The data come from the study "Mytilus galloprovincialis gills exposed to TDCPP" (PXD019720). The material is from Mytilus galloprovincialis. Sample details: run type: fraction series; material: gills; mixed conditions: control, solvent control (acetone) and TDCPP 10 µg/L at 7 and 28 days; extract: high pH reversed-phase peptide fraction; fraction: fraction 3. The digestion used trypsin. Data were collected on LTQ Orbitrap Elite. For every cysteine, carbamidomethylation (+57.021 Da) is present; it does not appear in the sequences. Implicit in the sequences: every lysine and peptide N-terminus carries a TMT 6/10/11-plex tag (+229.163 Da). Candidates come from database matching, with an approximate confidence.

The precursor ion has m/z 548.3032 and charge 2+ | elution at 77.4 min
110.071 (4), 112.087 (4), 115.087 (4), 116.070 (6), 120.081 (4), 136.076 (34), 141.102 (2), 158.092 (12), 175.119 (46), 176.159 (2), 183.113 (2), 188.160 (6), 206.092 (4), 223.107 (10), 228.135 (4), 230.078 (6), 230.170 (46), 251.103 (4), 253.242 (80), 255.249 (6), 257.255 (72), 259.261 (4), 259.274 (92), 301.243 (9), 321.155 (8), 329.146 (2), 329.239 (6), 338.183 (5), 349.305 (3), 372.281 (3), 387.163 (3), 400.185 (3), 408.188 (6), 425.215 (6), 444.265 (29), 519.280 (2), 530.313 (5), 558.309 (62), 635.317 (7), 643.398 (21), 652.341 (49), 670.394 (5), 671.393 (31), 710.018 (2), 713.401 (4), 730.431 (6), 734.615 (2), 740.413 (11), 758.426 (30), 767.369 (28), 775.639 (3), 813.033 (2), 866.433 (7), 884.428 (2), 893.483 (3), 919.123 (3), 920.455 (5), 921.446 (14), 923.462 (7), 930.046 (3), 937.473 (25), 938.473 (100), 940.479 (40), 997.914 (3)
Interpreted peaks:
m/z 175.119: y1
m/z 338.183: y2
m/z 425.215: y3
m/z 652.341: y5
m/z 767.369: y6
m/z 329.239: b1
m/z 444.265: b2
m/z 558.309: b3
m/z 671.393: b4
m/z 758.426: b5
m/z 158.092: y1-NH3
m/z 321.155: y2-NH3
m/z 408.188: y3-NH3
m/z 635.317: y5-NH3
m/z 740.413: b5-H2O
m/z 301.243: a1
m/z 530.313: a3
m/z 643.398: a4
m/z 730.431: a5
m/z 112.087: imm R-NH3
m/z 136.076: imm Y
m/z 230.170: intact tag
Best candidate: VDNLSYR - 0.98
Modifications: only the fixed ones; Cleavages seen: 6 of 6; Protein's organism: Mytilus galloprovincialis; Measured neutral mass: 1094.592 Da; Order not shown by the fragments: none